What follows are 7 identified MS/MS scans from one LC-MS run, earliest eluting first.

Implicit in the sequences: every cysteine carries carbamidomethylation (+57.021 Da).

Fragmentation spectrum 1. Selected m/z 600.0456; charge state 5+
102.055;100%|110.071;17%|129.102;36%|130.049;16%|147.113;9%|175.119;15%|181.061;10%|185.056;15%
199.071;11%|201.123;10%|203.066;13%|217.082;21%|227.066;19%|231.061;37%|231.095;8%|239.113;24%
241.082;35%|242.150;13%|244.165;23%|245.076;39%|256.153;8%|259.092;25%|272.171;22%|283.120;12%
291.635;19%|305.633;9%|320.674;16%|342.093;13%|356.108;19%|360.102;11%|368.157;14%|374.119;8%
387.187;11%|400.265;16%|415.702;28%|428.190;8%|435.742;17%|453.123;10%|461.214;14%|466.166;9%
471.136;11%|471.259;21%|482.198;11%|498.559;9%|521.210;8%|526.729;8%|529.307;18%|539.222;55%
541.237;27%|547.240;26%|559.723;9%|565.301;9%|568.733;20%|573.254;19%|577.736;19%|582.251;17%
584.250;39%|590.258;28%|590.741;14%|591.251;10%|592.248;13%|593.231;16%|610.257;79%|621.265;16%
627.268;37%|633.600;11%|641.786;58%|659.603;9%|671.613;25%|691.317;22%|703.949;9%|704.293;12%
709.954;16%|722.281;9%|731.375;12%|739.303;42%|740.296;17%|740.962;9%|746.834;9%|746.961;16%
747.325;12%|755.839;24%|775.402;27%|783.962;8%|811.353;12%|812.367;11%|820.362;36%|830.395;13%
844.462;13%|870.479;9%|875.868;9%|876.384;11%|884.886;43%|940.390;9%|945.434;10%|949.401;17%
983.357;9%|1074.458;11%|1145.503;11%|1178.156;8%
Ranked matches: {"THENGAEEDDEEEEVHAEDGDEEKPR with an M+1 precursor": 0.99}
Modifications: none
Explained intensity: 65%
Fragment assignments: 102.055 imm(E) | 110.071 imm(H) | 175.119 y(1) | 203.066 int DD-CO | 217.082 int ED-CO | 227.066 int ED-H2O | 231.061 int DD | 231.095 int EE-CO | 239.113 b(2) | 241.082 int EE-H2O | 245.076 int ED | 256.153 y(4)-H2O^2 | 259.092 int EE | 272.171 y(2) | 305.633 b(6)^2 | 320.674 y(5)-H2O^2 | 342.093 int EDD-H2O | 356.108 int EED-H2O | 360.102 int EDD | 368.157 b(3) | 374.119 int EED | 387.187 y(6)^2 | 400.265 y(3) | 415.702 y(7)^2 | 428.190 y(11)^3 | 461.214 y(12)^3 | 482.198 b(4) | 521.210 b(5)-H2O | 529.307 y(4) | 539.222 b(5) | 547.240 y(14)^3 | 573.254 y(10)^2 | 590.258 y(15)^3 | 592.248 b(6)-H2O | 593.231 b(6)-NH3 | 610.257 b(6) | 641.786 y(11)^2 | 671.613 y(17)^3 | 691.317 y(12)^2 | 709.954 y(18)^3 | 722.281 b(7)-NH3 | 739.303 b(7) | 746.834 y(13)-H2O^2 | 747.325 y(13)-NH3^2 | 755.839 y(13)^2 | 811.353 y(14)-H2O^2 | 820.362 y(14)^2 | 830.395 y(7) | 875.868 y(15)-H2O^2 | 884.886 y(15)^2 | 940.390 y(16)-H2O^2 | 945.434 y(8) | 949.401 y(16)^2 | 983.357 b(9) | 1074.458 y(9) | 1145.503 y(10)

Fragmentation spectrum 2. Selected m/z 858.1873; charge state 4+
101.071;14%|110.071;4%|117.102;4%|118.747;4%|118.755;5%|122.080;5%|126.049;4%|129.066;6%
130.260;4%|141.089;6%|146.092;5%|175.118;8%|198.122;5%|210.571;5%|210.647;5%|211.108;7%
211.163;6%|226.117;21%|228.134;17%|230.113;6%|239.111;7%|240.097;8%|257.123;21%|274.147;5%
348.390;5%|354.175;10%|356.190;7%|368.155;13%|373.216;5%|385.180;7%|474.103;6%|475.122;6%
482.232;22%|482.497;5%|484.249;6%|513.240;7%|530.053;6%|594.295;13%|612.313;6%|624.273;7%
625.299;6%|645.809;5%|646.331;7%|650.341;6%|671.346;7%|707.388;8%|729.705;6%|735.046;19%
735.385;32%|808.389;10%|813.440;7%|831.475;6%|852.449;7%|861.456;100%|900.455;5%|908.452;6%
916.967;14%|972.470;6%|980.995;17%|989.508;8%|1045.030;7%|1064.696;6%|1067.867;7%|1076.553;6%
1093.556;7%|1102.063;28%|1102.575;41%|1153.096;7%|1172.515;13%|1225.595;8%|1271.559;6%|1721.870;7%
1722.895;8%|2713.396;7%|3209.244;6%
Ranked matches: {"VQQQQQQQQTPQQQPPSVHQQQLIYQQR with an M+2 precursor": 0.85, "anything else": 0.15}
Modifications: none
Explained intensity: 53%
Species: Marchantia polymorpha
Fragment assignments: 101.071 imm(Q) | 110.071 imm(H) | 175.118 y(1) | 211.108 b(2)-NH3 | 228.134 b(2) | 354.175 int PQQ | 356.190 b(3) | 385.180 int QQQ | 482.232 int PQQQ | 484.249 b(4) | 513.240 int QQQQ | 594.295 y(4) | 612.313 b(5) | 646.331 int PPSVHQ | 671.346 y(10)^2 | 707.388 y(5) | 735.046 y(18)^3 | 735.385 y(18)^3+i | 852.449 y(14)-H2O^2 | 861.456 y(14)^2 | 916.967 y(15)-NH3^2 | 980.995 y(16)-NH3^2 | 989.508 y(16)^2 | 1045.030 y(17)-NH3^2 | 1093.556 y(18)-NH3^2 | 1102.063 y(18)^2 | 1225.595 b(10) | 1721.870 y(14)

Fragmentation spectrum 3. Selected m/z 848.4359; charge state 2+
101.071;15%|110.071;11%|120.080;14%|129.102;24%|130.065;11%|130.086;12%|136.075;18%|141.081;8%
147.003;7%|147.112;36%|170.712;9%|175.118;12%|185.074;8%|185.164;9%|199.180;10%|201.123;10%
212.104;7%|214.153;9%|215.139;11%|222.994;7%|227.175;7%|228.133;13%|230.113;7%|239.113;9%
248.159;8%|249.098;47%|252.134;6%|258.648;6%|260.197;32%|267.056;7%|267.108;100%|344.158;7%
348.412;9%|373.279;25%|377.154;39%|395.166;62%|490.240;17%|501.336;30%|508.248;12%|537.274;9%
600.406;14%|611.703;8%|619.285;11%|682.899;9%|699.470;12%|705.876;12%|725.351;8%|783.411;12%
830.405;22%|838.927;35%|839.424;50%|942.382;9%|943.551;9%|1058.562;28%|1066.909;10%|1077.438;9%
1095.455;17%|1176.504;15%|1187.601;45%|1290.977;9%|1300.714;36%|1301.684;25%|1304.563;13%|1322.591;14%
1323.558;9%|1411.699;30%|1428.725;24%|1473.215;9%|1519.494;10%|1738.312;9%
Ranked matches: {"EHQLEDEDVVQIIK with an M+1 precursor": 0.99}
Modifications: none
Explained intensity: 68%
Fragment assignments: 101.071 imm(Q) | 110.071 imm(H) | 129.102 y(1)-H2O | 130.086 y(1)-NH3 | 147.112 y(1) | 199.180 int II-CO | 227.175 int II | 228.133 int VQ | 239.113 a(2) | 249.098 b(2)-H2O | 260.197 y(2) | 267.108 b(2) | 373.279 y(3) | 377.154 b(3)-H2O | 395.166 b(3) | 490.240 b(4)-H2O | 501.336 y(4) | 508.248 b(4) | 600.406 y(5) | 619.285 b(5)-H2O | 699.470 y(6) | 705.876 y(12)-H2O^2 | 783.411 y(13)^2 | 838.927 precursor-H2O^2 | 839.424 precursor-NH3^2 | 943.551 y(8) | 1058.562 y(9) | 1077.438 b(9)-H2O | 1095.455 b(9) | 1176.504 b(10)-H2O | 1187.601 y(10) | 1300.714 y(11) | 1304.563 b(11)-H2O | 1322.591 b(11)

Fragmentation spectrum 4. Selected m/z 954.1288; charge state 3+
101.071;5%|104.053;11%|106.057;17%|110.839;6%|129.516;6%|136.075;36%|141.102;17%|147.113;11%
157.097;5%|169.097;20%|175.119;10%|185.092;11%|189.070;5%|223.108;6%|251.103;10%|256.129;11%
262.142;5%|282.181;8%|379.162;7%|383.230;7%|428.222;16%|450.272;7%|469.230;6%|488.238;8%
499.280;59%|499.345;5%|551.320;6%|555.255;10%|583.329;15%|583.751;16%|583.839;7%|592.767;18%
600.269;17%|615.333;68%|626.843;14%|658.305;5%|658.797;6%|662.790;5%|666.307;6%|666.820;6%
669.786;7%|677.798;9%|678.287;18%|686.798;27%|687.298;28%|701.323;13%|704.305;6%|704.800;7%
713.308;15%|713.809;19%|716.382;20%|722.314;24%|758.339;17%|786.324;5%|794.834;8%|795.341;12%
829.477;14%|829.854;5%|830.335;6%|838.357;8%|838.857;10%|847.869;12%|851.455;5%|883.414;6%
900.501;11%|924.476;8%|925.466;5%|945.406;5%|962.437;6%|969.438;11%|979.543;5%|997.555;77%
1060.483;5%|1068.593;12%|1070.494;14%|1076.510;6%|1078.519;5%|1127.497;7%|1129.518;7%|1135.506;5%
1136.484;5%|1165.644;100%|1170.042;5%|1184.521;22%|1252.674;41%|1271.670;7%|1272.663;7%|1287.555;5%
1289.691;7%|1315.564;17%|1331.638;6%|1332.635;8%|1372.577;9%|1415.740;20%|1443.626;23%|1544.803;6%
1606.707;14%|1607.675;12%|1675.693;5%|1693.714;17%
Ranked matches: {"RVGDGDTGPNTGGMGAYSPAPALTPELEK with an M+2 precursor": 0.99}
Modifications: none
Explained intensity: 77%
Fragment assignments: 104.053 imm(M) | 136.075 imm(Y) | 141.102 int PA-CO | 147.113 y(1) | 157.097 int VG | 169.097 int PA | 185.092 int SP | 189.070 int GM | 223.108 int YS-CO | 251.103 int YS | 256.129 int TGP | 282.181 int PAL | 379.162 int GAYS | 383.230 int PALT | 428.222 b(4) | 450.272 int PAPAL | 469.230 int PELE | 499.280 y(9)^2 | 551.320 int PAPALT | 555.255 b(12)-H2O^2 | 583.329 y(11)^2 | 592.767 b(13)^2 | 600.269 b(6) | 615.333 y(5) | 626.843 y(12)^2 | 677.798 b(15)-H2O^2 | 678.287 b(15)-NH3^2 | 686.798 b(15)^2 | 687.298 b(15)^2+i | 701.323 b(7) | 713.308 b(16)-H2O^2 | 713.809 b(16)-NH3^2 | 716.382 y(6) | 722.314 b(16)^2 | 758.339 b(8) | 794.834 b(17)-H2O^2 | 795.341 b(17)-NH3^2 | 838.357 b(9)-NH3 | 838.857 b(18)-NH3^2 | 900.501 y(8) | 969.438 b(10) | 979.543 y(9)-H2O | 997.555 y(9) | 1068.593 y(10) | 1070.494 b(11) | 1127.497 b(12) | 1165.644 y(11) | 1184.521 b(13) | 1252.674 y(12) | 1315.564 b(14) | 1372.577 b(15) | 1415.740 y(13) | 1443.626 b(16) | 1606.707 b(17) | 1675.693 b(18)-H2O | 1693.714 b(18)

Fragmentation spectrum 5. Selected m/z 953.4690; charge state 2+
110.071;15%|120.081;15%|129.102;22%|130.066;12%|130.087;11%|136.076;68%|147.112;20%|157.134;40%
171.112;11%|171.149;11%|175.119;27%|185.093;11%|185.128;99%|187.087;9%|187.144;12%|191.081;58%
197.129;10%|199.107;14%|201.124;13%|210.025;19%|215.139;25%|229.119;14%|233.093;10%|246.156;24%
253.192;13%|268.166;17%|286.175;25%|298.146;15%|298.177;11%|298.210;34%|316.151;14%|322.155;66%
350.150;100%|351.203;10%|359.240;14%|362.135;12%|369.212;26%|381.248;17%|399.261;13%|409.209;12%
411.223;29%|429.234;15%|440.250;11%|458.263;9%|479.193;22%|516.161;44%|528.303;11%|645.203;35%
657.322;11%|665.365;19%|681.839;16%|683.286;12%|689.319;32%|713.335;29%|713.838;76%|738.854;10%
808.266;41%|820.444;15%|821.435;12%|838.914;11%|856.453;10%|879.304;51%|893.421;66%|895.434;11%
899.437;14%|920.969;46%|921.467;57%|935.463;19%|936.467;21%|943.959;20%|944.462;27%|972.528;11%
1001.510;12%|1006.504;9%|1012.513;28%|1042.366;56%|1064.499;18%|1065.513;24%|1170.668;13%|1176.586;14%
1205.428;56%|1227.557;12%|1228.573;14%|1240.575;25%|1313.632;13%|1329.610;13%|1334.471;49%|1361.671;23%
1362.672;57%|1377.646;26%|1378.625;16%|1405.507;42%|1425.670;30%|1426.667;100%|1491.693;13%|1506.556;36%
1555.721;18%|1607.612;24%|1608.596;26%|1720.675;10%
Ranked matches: {"DLSLVHSM[Oxidation]IPLGSCTMK with an M+1 precursor": 0.99}
Modifications: oxidation on M8
Explained intensity: 23%
Species: Marchantia polymorpha
Fragment assignments: 110.071 imm(H) | 129.102 y(1)-H2O | 130.087 y(1)-NH3 | 147.112 y(1) | 201.124 a(2) | 229.119 b(2) | 316.151 b(3) | 411.223 b(4)-H2O | 429.234 b(4) | 528.303 b(5) | 657.322 y(12)-CH4SO^2 | 665.365 b(6) | 683.286 y(6) | 689.319 y(12)^2 | 738.854 y(13)^2 | 838.914 y(15)^2 | 893.421 y(8) | 899.437 b(8) | 920.969 precursor-CH4SO^2 | 921.467 precursor-CH4SO^2+i | 943.959 precursor-H2O^2 | 944.462 precursor-NH3^2 | 1006.504 y(9) | 1012.513 b(9) | 1240.575 y(11) | 1313.632 y(12)-CH4SO | 1377.646 y(12)

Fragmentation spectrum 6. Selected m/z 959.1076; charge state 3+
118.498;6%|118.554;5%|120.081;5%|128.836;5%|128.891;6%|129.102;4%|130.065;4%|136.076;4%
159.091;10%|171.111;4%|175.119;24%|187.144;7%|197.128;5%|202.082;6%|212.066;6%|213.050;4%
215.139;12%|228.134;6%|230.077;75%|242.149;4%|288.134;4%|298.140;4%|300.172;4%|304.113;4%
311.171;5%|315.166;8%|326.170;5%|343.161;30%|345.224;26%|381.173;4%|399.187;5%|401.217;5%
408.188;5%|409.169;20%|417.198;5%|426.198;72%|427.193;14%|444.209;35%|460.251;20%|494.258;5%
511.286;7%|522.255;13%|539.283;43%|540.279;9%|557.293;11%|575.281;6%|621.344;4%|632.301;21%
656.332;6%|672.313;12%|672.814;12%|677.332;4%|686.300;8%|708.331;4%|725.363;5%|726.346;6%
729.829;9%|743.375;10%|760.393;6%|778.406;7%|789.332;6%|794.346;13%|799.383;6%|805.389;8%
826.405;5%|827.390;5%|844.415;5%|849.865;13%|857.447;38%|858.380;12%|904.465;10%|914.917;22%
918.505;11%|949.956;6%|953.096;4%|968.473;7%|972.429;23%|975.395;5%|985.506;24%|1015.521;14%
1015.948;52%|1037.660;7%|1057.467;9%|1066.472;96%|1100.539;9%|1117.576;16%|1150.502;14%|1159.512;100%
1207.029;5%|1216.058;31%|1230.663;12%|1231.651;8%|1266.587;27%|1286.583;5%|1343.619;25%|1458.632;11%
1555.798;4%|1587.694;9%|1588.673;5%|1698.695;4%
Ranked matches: {"DNLTLWTSDLQEDGGEDQPKGDDAVR with an M+1 precursor": 0.99}
Modifications: none
Explained intensity: 77%
Fragment assignments: 159.091 imm(W) | 171.111 int AV | 175.119 y(1) | 187.144 int LT-CO | 197.128 int LT-H2O | 202.082 a(2) | 212.066 b(2)-H2O | 213.050 b(2)-NH3 | 215.139 int LT | 228.134 int NL | 230.077 b(2) | 242.149 int LQ | 288.134 int WT | 300.172 int LW | 304.113 int TSD | 315.166 a(3) | 343.161 b(3) | 345.224 y(3) | 401.217 int TLW | 417.198 int TSDL | 426.198 b(4)-H2O | 444.209 b(4) | 460.251 y(4) | 539.283 b(5)-H2O | 557.293 b(5) | 575.281 y(5) | 632.301 y(6) | 672.313 y(13)^2 | 672.814 y(13)^2+i | 725.363 b(6)-H2O | 726.346 b(6)-NH3 | 729.829 y(14)^2 | 743.375 b(6) | 760.393 y(7) | 794.346 y(15)^2 | 826.405 b(7)-H2O | 827.390 b(7)-NH3 | 844.415 b(7) | 849.865 y(16)-NH3^2 | 857.447 y(8) | 858.380 y(16)^2 | 914.917 y(17)^2 | 953.096 precursor-NH3^3 | 968.473 y(9)-NH3 | 972.429 y(18)^2 | 985.506 y(9) | 1015.948 y(19)^2 | 1057.467 y(20)-H2O^2 | 1066.472 y(20)^2 | 1100.539 y(10) | 1159.512 y(21)^2 | 1216.058 y(22)^2 | 1266.587 y(23)^2 | 1343.619 y(13) | 1458.632 y(14) | 1587.694 y(15)

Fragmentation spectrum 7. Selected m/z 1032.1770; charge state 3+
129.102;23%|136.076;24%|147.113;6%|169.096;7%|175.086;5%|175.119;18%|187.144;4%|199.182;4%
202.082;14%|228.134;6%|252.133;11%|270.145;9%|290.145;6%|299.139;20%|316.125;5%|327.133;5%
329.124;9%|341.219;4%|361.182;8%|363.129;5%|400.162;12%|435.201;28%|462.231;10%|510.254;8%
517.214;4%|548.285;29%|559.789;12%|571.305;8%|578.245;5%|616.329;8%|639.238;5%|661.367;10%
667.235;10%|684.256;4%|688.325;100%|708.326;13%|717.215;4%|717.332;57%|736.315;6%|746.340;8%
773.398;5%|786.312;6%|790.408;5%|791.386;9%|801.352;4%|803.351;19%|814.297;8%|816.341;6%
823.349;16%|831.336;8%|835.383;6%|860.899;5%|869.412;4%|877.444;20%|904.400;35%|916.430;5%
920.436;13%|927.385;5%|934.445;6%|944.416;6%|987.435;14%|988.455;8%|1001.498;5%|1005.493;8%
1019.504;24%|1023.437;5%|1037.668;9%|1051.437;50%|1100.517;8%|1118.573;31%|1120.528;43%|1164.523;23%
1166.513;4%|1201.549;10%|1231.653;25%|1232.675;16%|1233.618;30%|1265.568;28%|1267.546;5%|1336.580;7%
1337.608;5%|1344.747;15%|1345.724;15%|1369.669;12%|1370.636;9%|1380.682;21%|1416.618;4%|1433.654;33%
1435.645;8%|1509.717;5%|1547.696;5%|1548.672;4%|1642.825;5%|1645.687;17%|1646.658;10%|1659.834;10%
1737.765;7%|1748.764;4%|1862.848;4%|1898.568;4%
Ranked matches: {"ALKEEGYEVVLINSNPATIM[Oxidation]TDPETADR with an M+2 precursor": 0.98}
Modifications: oxidation on M20
Explained intensity: 56%
Fragment assignments: 136.076 imm(Y) | 169.096 int PA | 175.119 y(1) | 202.082 int NS | 228.134 int IN | 252.133 int PAT-H2O | 270.145 int PAT | 290.145 y(2) | 316.125 int NSN | 341.219 int LIN | 361.182 y(3) | 462.231 y(4) | 510.254 b(9)^2 | 517.214 y(9)-H2O^2 | 559.789 b(10)^2 | 571.305 b(5) | 616.329 b(11)^2 | 688.325 y(6) | 708.326 y(13)-H2O^2 | 717.332 y(13)^2 | 773.398 b(14)^2 | 786.312 y(7)-NH3 | 791.386 b(7) | 803.351 y(7) | 904.400 y(8) | 920.436 b(8) | 987.435 y(9)-CH4SO | 1001.498 b(9)-H2O | 1019.504 b(9) | 1051.437 y(9) | 1100.517 y(10)-CH4SO | 1118.573 b(10) | 1164.523 y(10) | 1231.653 b(11) | 1265.568 y(11) | 1336.580 y(12) | 1344.747 b(12) | 1416.618 y(13)-NH3 | 1433.654 y(13) | 1547.696 y(14) | 1642.825 b(15)-NH3 | 1659.834 b(15) | 1748.764 y(16)

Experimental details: In terms of species, the sample is from Marchantia polymorpha. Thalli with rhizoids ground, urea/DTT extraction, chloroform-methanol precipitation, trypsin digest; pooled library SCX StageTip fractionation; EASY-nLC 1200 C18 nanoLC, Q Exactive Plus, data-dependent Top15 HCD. Experimental condition: run type: fraction series; material: thallus with rhizoids; pooled conditions: Tak-1, Tak-2, Mpfer-1, Mpmri-1; extract: strong cation exchange fractionation; fraction: SCX fraction 6. Peptides were generated by digestion with trypsin. Acquired on Q Exactive Plus with HCD.